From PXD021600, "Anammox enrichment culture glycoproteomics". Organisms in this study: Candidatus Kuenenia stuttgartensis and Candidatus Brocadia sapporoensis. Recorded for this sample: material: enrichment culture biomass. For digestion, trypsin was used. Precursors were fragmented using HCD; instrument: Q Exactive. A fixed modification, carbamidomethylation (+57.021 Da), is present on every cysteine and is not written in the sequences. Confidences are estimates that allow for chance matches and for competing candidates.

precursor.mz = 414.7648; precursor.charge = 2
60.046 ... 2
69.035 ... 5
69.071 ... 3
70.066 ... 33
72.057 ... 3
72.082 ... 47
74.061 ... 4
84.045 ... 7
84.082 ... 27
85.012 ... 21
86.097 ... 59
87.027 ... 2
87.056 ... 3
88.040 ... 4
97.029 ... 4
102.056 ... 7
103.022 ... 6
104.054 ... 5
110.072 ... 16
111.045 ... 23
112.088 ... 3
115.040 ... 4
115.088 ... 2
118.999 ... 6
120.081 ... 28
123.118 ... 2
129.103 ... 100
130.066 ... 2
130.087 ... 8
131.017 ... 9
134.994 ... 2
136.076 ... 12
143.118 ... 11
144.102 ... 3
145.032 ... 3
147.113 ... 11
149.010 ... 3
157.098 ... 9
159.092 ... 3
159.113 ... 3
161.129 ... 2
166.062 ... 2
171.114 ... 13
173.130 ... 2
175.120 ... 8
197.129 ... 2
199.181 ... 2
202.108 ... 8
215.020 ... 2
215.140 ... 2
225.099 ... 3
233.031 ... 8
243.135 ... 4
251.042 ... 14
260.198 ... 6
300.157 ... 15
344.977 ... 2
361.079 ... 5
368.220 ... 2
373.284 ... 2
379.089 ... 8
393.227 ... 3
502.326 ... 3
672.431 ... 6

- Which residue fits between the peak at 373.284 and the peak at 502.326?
  That is a gap of 129.042, so it matches glutamate (E) (residue mass 129.043).

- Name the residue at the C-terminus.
  The residue is lysine (K).

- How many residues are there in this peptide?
  Residues: 8.

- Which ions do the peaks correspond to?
  a2 (129.103) | L/I immonium (86.097) | V immonium (72.082) | K-NH3 immonium (84.082) | int(GIE) (300.157) | y1 (147.113) | b2 (157.098) | y1-NH3 (130.087) | E immonium (102.056) | E-H2O immonium (84.045) | y6 (672.431) | y2 (260.198) | y4 (502.326) | y3 (373.284)

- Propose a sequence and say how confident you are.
  1) GVGIELIK	99%

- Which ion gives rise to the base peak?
  The annotation at m/z 129.103 is a2, which stands for the first 2 residues (GV), charge 1+, minus CO.